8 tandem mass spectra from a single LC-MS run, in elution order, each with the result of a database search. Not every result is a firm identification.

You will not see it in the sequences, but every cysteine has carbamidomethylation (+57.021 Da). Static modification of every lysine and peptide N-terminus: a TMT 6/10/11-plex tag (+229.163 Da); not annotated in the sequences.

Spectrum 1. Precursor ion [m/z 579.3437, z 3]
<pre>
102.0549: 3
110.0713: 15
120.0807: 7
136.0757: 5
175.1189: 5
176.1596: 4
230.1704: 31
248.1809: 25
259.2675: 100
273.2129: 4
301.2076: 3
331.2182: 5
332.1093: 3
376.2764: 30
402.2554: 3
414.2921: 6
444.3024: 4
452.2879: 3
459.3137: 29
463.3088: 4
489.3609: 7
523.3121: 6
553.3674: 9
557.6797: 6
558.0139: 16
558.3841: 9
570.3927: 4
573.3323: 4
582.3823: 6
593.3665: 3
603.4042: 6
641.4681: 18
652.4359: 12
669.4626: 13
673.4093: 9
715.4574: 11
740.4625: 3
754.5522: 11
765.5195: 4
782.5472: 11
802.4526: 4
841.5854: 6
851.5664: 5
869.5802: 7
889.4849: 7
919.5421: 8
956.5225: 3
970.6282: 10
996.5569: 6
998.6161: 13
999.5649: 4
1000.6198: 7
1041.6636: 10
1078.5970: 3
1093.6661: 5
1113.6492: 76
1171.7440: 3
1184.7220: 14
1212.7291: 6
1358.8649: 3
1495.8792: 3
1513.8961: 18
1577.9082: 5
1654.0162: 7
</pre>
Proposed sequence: RLAVLSEDVM[Oxidation]K as its M+1 isotope [99%]
Fragment assignments:
<pre>
102.0549: 3 "immonium E"
110.0713: 15 "?"
120.0807: 7 "?"
136.0757: 5 "?"
175.1189: 5 "?"
176.1596: 4 "?"
230.1704: 31 "tag ion"
248.1809: 25 "?"
259.2675: 100 "?"
273.2129: 4 "?"
301.2076: 3 "?"
331.2182: 5 "?"
332.1093: 3 "int. SED"
376.2764: 30 "y1"
402.2554: 3 "?"
414.2921: 6 "?"
444.3024: 4 "?"
452.2879: 3 "?"
459.3137: 29 "y2-CH4SO"
463.3088: 4 "?"
489.3609: 7 "?"
523.3121: 6 "y2"
553.3674: 9 "b3-NH3"
557.6797: 6 "precursor-CH4SO+++"
558.0139: 16 "precursor-CH4SO+++ 13C"
558.3841: 9 "y3-CH4SO"
570.3927: 4 "b3"
573.3323: 4 "precursor-NH3+++"
582.3823: 6 "?"
593.3665: 3 "?"
603.4042: 6 "?"
641.4681: 18 "a4"
652.4359: 12 "b4-NH3"
669.4626: 13 "b4"
673.4093: 9 "y4-CH4SO"
715.4574: 11 "?"
740.4625: 3 "?"
754.5522: 11 "a5"
765.5195: 4 "b5-NH3"
782.5472: 11 "b5"
802.4526: 4 "y5-CH4SO"
841.5854: 6 "a6"
851.5664: 5 "b6-H2O"
869.5802: 7 "b6"
889.4849: 7 "y6-CH4SO"
919.5421: 8 "?"
956.5225: 3 "?"
970.6282: 10 "a7"
996.5569: 6 "?"
998.6161: 13 "b7"
999.5649: 4 "?"
1000.6198: 7 "?"
1041.6636: 10 "?"
1078.5970: 3 "?"
1093.6661: 5 "?"
1113.6492: 76 "b8"
1171.7440: 3 "?"
1184.7220: 14 "?"
1212.7291: 6 "?"
1358.8649: 3 "?"
1495.8792: 3 "?"
1513.8961: 18 "?"
1577.9082: 5 "?"
1654.0162: 7 "?"
</pre>

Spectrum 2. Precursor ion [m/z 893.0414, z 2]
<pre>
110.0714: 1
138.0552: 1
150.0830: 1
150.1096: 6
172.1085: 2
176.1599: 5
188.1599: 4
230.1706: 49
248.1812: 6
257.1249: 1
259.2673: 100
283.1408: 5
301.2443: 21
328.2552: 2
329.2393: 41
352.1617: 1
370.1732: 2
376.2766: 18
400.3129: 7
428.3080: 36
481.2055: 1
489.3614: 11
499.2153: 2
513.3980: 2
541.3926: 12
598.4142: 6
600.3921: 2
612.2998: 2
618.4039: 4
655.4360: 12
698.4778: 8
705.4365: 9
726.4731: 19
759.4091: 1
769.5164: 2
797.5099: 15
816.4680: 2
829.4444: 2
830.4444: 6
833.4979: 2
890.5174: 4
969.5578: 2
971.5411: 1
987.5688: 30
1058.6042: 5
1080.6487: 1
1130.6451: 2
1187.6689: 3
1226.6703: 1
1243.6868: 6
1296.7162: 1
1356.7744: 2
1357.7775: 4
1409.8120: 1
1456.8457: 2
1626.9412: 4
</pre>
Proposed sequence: VVIGGAAPGQSELK as its M+1 isotope [99%]
Fragment assignments:
<pre>
110.0714: 1 "?"
138.0552: 1 "?"
150.0830: 1 "?"
150.1096: 6 "?"
172.1085: 2 "?"
176.1599: 5 "?"
188.1599: 4 "?"
230.1706: 49 "tag ion"
248.1812: 6 "?"
257.1249: 1 "int. GGAA"
259.2673: 100 "?"
283.1408: 5 "int. PGQ"
301.2443: 21 "a1"
328.2552: 2 "?"
329.2393: 41 "b1"
352.1617: 1 "?"
370.1732: 2 "int. PGQS"
376.2766: 18 "y1"
400.3129: 7 "a2"
428.3080: 36 "b2"
481.2055: 1 "?"
489.3614: 11 "y2"
499.2153: 2 "int. PGQSE"
513.3980: 2 "a3"
541.3926: 12 "b3"
598.4142: 6 "b4"
600.3921: 2 "y3-H2O"
612.2998: 2 "int. PGQSEL"
618.4039: 4 "y3"
655.4360: 12 "b5"
698.4778: 8 "a6"
705.4365: 9 "y4"
726.4731: 19 "b6"
759.4091: 1 "?"
769.5164: 2 "a7"
797.5099: 15 "b7"
816.4680: 2 "y5-NH3"
829.4444: 2 "?"
830.4444: 6 "?"
833.4979: 2 "y5"
890.5174: 4 "y6"
969.5578: 2 "y7-H2O"
971.5411: 1 "?"
987.5688: 30 "y7"
1058.6042: 5 "y8"
1080.6487: 1 "?"
1130.6451: 2 "?"
1187.6689: 3 "?"
1226.6703: 1 "y11-NH3"
1243.6868: 6 "y11"
1296.7162: 1 "?"
1356.7744: 2 "y12"
1357.7775: 4 "y12 13C"
1409.8120: 1 "?"
1456.8457: 2 "?"
1626.9412: 4 "?"
</pre>

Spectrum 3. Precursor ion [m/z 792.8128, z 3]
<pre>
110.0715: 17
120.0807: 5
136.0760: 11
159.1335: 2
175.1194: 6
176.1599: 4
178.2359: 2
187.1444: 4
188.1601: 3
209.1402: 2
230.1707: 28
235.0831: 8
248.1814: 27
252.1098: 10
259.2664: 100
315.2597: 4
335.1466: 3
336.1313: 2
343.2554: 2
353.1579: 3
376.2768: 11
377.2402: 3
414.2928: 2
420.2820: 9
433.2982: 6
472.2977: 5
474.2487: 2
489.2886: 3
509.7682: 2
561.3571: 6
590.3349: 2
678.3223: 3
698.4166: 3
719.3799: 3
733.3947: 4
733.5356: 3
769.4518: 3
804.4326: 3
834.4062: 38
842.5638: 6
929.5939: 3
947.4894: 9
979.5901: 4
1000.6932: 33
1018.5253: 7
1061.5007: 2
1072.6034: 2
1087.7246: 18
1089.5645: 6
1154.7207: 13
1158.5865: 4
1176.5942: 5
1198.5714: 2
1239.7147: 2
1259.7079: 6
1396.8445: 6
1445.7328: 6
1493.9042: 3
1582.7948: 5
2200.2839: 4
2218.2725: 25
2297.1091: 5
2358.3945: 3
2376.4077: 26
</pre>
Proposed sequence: IEPLKDIEPIAHQGK as its M+1 isotope [90%]
Fragment assignments:
<pre>
110.0715: 17 "immonium H"
120.0807: 5 "?"
136.0760: 11 "?"
159.1335: 2 "?"
175.1194: 6 "?"
176.1599: 4 "?"
178.2359: 2 "?"
187.1444: 4 "?"
188.1601: 3 "?"
209.1402: 2 "?"
230.1707: 28 "tag ion"
235.0831: 8 "?"
248.1814: 27 "?"
252.1098: 10 "?"
259.2664: 100 "?"
315.2597: 4 "a1"
335.1466: 3 "?"
336.1313: 2 "?"
343.2554: 2 "b1"
353.1579: 3 "?"
376.2768: 11 "y1"
377.2402: 3 "?"
414.2928: 2 "?"
420.2820: 9 "?"
433.2982: 6 "y2"
472.2977: 5 "b2"
474.2487: 2 "?"
489.2886: 3 "?"
509.7682: 2 "?"
561.3571: 6 "y3"
590.3349: 2 "?"
678.3223: 3 "?"
698.4166: 3 "y4"
719.3799: 3 "?"
733.3947: 4 "?"
733.5356: 3 "?"
769.4518: 3 "y5"
804.4326: 3 "?"
834.4062: 38 "?"
842.5638: 6 "?"
929.5939: 3 "?"
947.4894: 9 "?"
979.5901: 4 "y7"
1000.6932: 33 "?"
1018.5253: 7 "?"
1061.5007: 2 "?"
1072.6034: 2 "?"
1087.7246: 18 "?"
1089.5645: 6 "?"
1154.7207: 13 "b6"
1158.5865: 4 "?"
1176.5942: 5 "?"
1198.5714: 2 "?"
1239.7147: 2 "?"
1259.7079: 6 "?"
1396.8445: 6 "b8"
1445.7328: 6 "?"
1493.9042: 3 "b9"
1582.7948: 5 "?"
2200.2839: 4 "?"
2218.2725: 25 "?"
2297.1091: 5 "?"
2358.3945: 3 "?"
2376.4077: 26 "?"
</pre>

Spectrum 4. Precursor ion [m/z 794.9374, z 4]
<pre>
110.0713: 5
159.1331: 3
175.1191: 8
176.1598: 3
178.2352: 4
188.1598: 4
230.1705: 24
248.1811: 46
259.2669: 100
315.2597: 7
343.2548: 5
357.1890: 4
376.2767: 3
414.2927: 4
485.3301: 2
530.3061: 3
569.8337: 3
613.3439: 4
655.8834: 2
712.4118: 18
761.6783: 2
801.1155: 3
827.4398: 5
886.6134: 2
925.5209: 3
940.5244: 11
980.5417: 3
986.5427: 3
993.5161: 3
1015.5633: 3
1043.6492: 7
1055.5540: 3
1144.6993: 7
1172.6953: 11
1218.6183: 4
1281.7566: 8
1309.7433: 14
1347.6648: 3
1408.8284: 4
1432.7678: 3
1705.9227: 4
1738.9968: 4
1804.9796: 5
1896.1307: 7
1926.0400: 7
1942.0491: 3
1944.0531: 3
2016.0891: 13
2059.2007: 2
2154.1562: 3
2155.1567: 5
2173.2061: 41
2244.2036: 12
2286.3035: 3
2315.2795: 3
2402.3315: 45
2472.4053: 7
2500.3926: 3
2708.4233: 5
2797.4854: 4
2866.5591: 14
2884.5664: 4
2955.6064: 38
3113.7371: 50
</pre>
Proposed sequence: ANINTQTGMITDVYLHENRKELR as its M+2 isotope [50%]
Fragment assignments:
<pre>
110.0713: 5 "immonium H"
159.1331: 3 "?"
175.1191: 8 "y1"
176.1598: 3 "?"
178.2352: 4 "?"
188.1598: 4 "?"
230.1705: 24 "tag ion"
248.1811: 46 "?"
259.2669: 100 "?"
315.2597: 7 "?"
343.2548: 5 "?"
357.1890: 4 "?"
376.2767: 3 "?"
414.2927: 4 "?"
485.3301: 2 "?"
530.3061: 3 "?"
569.8337: 3 "?"
613.3439: 4 "?"
655.8834: 2 "y8++"
712.4118: 18 "y9++"
761.6783: 2 "?"
801.1155: 3 "?"
827.4398: 5 "?"
886.6134: 2 "?"
925.5209: 3 "?"
940.5244: 11 "?"
980.5417: 3 "?"
986.5427: 3 "?"
993.5161: 3 "?"
1015.5633: 3 "?"
1043.6492: 7 "?"
1055.5540: 3 "?"
1144.6993: 7 "?"
1172.6953: 11 "?"
1218.6183: 4 "?"
1281.7566: 8 "?"
1309.7433: 14 "?"
1347.6648: 3 "?"
1408.8284: 4 "?"
1432.7678: 3 "?"
1705.9227: 4 "?"
1738.9968: 4 "?"
1804.9796: 5 "?"
1896.1307: 7 "?"
1926.0400: 7 "?"
1942.0491: 3 "?"
1944.0531: 3 "?"
2016.0891: 13 "?"
2059.2007: 2 "?"
2154.1562: 3 "?"
2155.1567: 5 "?"
2173.2061: 41 "?"
2244.2036: 12 "?"
2286.3035: 3 "?"
2315.2795: 3 "?"
2402.3315: 45 "?"
2472.4053: 7 "?"
2500.3926: 3 "?"
2708.4233: 5 "?"
2797.4854: 4 "?"
2866.5591: 14 "?"
2884.5664: 4 "?"
2955.6064: 38 "?"
3113.7371: 50 "?"
</pre>

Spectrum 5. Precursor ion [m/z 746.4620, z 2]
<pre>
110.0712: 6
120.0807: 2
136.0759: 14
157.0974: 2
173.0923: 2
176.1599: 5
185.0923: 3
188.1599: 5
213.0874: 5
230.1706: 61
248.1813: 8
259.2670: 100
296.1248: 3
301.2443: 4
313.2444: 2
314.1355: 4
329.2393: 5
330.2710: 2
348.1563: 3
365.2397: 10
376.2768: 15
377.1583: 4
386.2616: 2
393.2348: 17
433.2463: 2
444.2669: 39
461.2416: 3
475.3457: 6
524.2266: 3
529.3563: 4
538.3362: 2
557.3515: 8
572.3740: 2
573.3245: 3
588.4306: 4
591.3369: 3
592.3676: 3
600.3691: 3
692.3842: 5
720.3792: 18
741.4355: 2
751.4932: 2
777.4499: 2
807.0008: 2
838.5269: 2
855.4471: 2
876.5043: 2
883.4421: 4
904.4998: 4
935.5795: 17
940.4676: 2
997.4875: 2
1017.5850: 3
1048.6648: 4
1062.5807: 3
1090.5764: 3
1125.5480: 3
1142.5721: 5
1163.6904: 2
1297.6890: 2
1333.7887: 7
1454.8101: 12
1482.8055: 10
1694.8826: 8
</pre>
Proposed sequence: VDIPSYLVK [99%]
Fragment assignments:
<pre>
110.0712: 6 "?"
120.0807: 2 "?"
136.0759: 14 "immonium Y"
157.0974: 2 "?"
173.0923: 2 "?"
176.1599: 5 "?"
185.0923: 3 "?"
188.1599: 5 "?"
213.0874: 5 "?"
230.1706: 61 "tag ion"
248.1813: 8 "?"
259.2670: 100 "?"
296.1248: 3 "?"
301.2443: 4 "a1"
313.2444: 2 "?"
314.1355: 4 "?"
329.2393: 5 "b1"
330.2710: 2 "?"
348.1563: 3 "int. PSY"
365.2397: 10 "?"
376.2768: 15 "y1"
377.1583: 4 "?"
386.2616: 2 "?"
393.2348: 17 "?"
433.2463: 2 "?"
444.2669: 39 "b2"
461.2416: 3 "int. IPSY"
475.3457: 6 "y2"
524.2266: 3 "?"
529.3563: 4 "a3"
538.3362: 2 "?"
557.3515: 8 "b3"
572.3740: 2 "?"
573.3245: 3 "?"
588.4306: 4 "y3"
591.3369: 3 "?"
592.3676: 3 "?"
600.3691: 3 "?"
692.3842: 5 "?"
720.3792: 18 "?"
741.4355: 2 "b5"
751.4932: 2 "y4"
777.4499: 2 "?"
807.0008: 2 "?"
838.5269: 2 "y5"
855.4471: 2 "?"
876.5043: 2 "a6"
883.4421: 4 "?"
904.4998: 4 "b6"
935.5795: 17 "y6"
940.4676: 2 "?"
997.4875: 2 "?"
1017.5850: 3 "b7"
1048.6648: 4 "y7"
1062.5807: 3 "?"
1090.5764: 3 "?"
1125.5480: 3 "?"
1142.5721: 5 "?"
1163.6904: 2 "y8"
1297.6890: 2 "?"
1333.7887: 7 "?"
1454.8101: 12 "?"
1482.8055: 10 "?"
1694.8826: 8 "?"
</pre>

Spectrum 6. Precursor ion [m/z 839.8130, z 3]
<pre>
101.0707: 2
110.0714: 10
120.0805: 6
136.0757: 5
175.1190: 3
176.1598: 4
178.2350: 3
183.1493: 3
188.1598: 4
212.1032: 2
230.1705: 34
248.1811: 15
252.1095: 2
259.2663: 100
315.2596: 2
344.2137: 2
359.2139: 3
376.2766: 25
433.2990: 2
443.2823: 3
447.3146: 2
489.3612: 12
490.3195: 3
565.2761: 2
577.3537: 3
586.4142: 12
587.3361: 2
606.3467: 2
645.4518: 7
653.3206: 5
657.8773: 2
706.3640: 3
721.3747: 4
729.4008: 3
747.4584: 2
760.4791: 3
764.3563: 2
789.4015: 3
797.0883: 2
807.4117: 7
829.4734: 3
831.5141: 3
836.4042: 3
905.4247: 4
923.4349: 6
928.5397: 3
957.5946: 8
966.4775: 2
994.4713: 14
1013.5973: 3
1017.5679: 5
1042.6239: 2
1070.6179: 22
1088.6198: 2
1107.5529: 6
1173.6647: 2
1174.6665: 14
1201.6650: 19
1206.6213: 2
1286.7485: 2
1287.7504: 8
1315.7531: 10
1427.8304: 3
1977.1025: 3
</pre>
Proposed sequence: LRGELSQGMILAGEADGVLK as its M+2 isotope [99%]
Fragment assignments:
<pre>
101.0707: 2 "immonium Q"
110.0714: 10 "?"
120.0805: 6 "?"
136.0757: 5 "?"
175.1190: 3 "?"
176.1598: 4 "?"
178.2350: 3 "?"
183.1493: 3 "?"
188.1598: 4 "?"
212.1032: 2 "?"
230.1705: 34 "tag ion"
248.1811: 15 "?"
252.1095: 2 "?"
259.2663: 100 "?"
315.2596: 2 "a1"
344.2137: 2 "?"
359.2139: 3 "?"
376.2766: 25 "y1"
433.2990: 2 "?"
443.2823: 3 "?"
447.3146: 2 "?"
489.3612: 12 "y2"
490.3195: 3 "?"
565.2761: 2 "?"
577.3537: 3 "?"
586.4142: 12 "?"
587.3361: 2 "?"
606.3467: 2 "?"
645.4518: 7 "y4"
653.3206: 5 "?"
657.8773: 2 "b10++"
706.3640: 3 "?"
721.3747: 4 "?"
729.4008: 3 "?"
747.4584: 2 "?"
760.4791: 3 "y5"
764.3563: 2 "?"
789.4015: 3 "?"
797.0883: 2 "?"
807.4117: 7 "?"
829.4734: 3 "?"
831.5141: 3 "y6"
836.4042: 3 "?"
905.4247: 4 "?"
923.4349: 6 "?"
928.5397: 3 "?"
957.5946: 8 "?"
966.4775: 2 "?"
994.4713: 14 "?"
1013.5973: 3 "b7"
1017.5679: 5 "?"
1042.6239: 2 "a8"
1070.6179: 22 "b8"
1088.6198: 2 "y9"
1107.5529: 6 "?"
1173.6647: 2 "a9"
1174.6665: 14 "a9 13C"
1201.6650: 19 "b9"
1206.6213: 2 "?"
1286.7485: 2 "?"
1287.7504: 8 "?"
1315.7531: 10 "?"
1427.8304: 3 "b11"
1977.1025: 3 "?"
</pre>

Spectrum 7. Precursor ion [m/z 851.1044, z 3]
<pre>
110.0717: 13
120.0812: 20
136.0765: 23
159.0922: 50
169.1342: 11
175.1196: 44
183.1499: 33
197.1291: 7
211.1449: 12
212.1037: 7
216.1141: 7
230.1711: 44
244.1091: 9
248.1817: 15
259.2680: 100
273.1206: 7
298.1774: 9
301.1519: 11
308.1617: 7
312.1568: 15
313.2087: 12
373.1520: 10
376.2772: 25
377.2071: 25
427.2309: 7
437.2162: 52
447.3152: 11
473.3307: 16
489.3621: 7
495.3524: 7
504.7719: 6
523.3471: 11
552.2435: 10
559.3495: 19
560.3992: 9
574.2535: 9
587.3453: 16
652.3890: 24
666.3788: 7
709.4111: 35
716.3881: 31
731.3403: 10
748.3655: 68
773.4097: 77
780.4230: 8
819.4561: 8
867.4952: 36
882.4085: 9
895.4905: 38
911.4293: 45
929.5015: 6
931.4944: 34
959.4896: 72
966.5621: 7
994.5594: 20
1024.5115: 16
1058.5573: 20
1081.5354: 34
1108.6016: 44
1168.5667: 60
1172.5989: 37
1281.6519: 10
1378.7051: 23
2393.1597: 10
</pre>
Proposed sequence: M[Oxidation]PIEGWVNPLSGLYPVDFDR as its M+1 isotope [99%]
Fragment assignments:
<pre>
110.0717: 13 "?"
120.0812: 20 "immonium F"
136.0765: 23 "immonium Y"
159.0922: 50 "immonium W"
169.1342: 11 "int. PV-CO"
175.1196: 44 "y1"
183.1499: 33 "int. PI-CO"
197.1291: 7 "int. PV"
211.1449: 12 "int. PI"
212.1037: 7 "int. NP"
216.1141: 7 "int. GW-CO"
230.1711: 44 "tag ion"
244.1091: 9 "int. GW"
248.1817: 15 "?"
259.2680: 100 "?"
273.1206: 7 "y2-NH3"
298.1774: 9 "int. PLS"
301.1519: 11 "?"
308.1617: 7 "?"
312.1568: 15 "int. PVD"
313.2087: 12 "?"
373.1520: 10 "int. EGW"
376.2772: 25 "?"
377.2071: 25 "b1"
427.2309: 7 "?"
437.2162: 52 "y3"
447.3152: 11 "?"
473.3307: 16 "?"
489.3621: 7 "?"
495.3524: 7 "?"
504.7719: 6 "?"
523.3471: 11 "b3-CH4SO"
552.2435: 10 "y4"
559.3495: 19 "a3"
560.3992: 9 "?"
574.2535: 9 "int. PVDFD"
587.3453: 16 "b3"
652.3890: 24 "b4-CH4SO"
666.3788: 7 "?"
709.4111: 35 "b5-CH4SO"
716.3881: 31 "b4"
731.3403: 10 "y6-NH3"
748.3655: 68 "y6"
773.4097: 77 "b5"
780.4230: 8 "?"
819.4561: 8 "?"
867.4952: 36 "?"
882.4085: 9 "?"
895.4905: 38 "b6-CH4SO"
911.4293: 45 "y7"
929.5015: 6 "?"
931.4944: 34 "a6"
959.4896: 72 "b6"
966.5621: 7 "?"
994.5594: 20 "b7-CH4SO"
1024.5115: 16 "y8"
1058.5573: 20 "b7"
1081.5354: 34 "y9"
1108.6016: 44 "b8-CH4SO"
1168.5667: 60 "y10"
1172.5989: 37 "b8"
1281.6519: 10 "y11"
1378.7051: 23 "y12"
2393.1597: 10 "?"
</pre>

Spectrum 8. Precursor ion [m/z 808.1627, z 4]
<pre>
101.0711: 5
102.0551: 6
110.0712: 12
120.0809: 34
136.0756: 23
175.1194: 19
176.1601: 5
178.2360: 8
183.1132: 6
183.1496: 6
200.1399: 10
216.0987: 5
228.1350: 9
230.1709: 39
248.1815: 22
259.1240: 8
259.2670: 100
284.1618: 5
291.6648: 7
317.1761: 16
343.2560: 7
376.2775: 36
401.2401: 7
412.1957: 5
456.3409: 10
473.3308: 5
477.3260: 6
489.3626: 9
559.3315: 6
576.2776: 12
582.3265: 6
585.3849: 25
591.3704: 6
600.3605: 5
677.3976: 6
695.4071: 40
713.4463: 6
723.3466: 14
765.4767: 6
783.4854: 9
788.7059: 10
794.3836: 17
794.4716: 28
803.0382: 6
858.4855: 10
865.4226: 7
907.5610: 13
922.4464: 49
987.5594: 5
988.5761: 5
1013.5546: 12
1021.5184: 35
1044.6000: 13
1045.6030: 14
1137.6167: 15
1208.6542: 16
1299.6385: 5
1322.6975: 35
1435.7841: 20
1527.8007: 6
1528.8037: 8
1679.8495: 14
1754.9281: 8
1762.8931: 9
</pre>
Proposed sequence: NHTIVLN[Deamidated]DANLEDTVTNIVGAAFGSAGER as its M+1 isotope [75%]; alternatively NHTIVLN[Deamidated]DANLEDTVTN[Deamidated]IVGAAFGSAGER [15%]
Fragment assignments for the first candidate:
<pre>
101.0711: 5 "?"
102.0551: 6 "immonium E"
110.0712: 12 "immonium H"
120.0809: 34 "immonium F"
136.0756: 23 "?"
175.1194: 19 "y1"
176.1601: 5 "?"
178.2360: 8 "?"
183.1132: 6 "?"
183.1496: 6 "?"
200.1399: 10 "int. NL-CO"
216.0987: 5 "int. TN"
228.1350: 9 "int. NL"
230.1709: 39 "tag ion"
248.1815: 22 "?"
259.1240: 8 "?"
259.2670: 100 "?"
284.1618: 5 "?"
291.6648: 7 "b3++"
317.1761: 16 "?"
343.2560: 7 "?"
376.2775: 36 "?"
401.2401: 7 "?"
412.1957: 5 "?"
456.3409: 10 "?"
473.3308: 5 "?"
477.3260: 6 "?"
489.3626: 9 "?"
559.3315: 6 "?"
576.2776: 12 "y6"
582.3265: 6 "b3"
585.3849: 25 "?"
591.3704: 6 "?"
600.3605: 5 "?"
677.3976: 6 "b4-H2O"
695.4071: 40 "b4"
713.4463: 6 "?"
723.3466: 14 "y7"
765.4767: 6 "?"
783.4854: 9 "?"
788.7059: 10 "?"
794.3836: 17 "y8"
794.4716: 28 "b5"
803.0382: 6 "?"
858.4855: 10 "?"
865.4226: 7 "y9"
907.5610: 13 "b6"
922.4464: 49 "y10"
987.5594: 5 "?"
988.5761: 5 "?"
1013.5546: 12 "?"
1021.5184: 35 "y11"
1044.6000: 13 "?"
1045.6030: 14 "?"
1137.6167: 15 "b8"
1208.6542: 16 "b9"
1299.6385: 5 "?"
1322.6975: 35 "b10"
1435.7841: 20 "b11"
1527.8007: 6 "?"
1528.8037: 8 "?"
1679.8495: 14 "b13"
1754.9281: 8 "?"
1762.8931: 9 "b14-H2O"
</pre>

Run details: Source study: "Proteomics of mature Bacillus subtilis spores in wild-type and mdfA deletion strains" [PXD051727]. Derived from Bacillus subtilis PY79. The study asks how metabolic differentiation during sporulation, which depends on the mdfA (yjbA) gene, affects the proteome of mature Bacillus subtilis spores. Wild-type and mdfA deletion spores were labelled with two TMT10plex tags (129C and 130N), combined, and split into eight high-pH reversed-phase fractions. The proteins had been digested by trypsin. Data were collected on Orbitrap Fusion.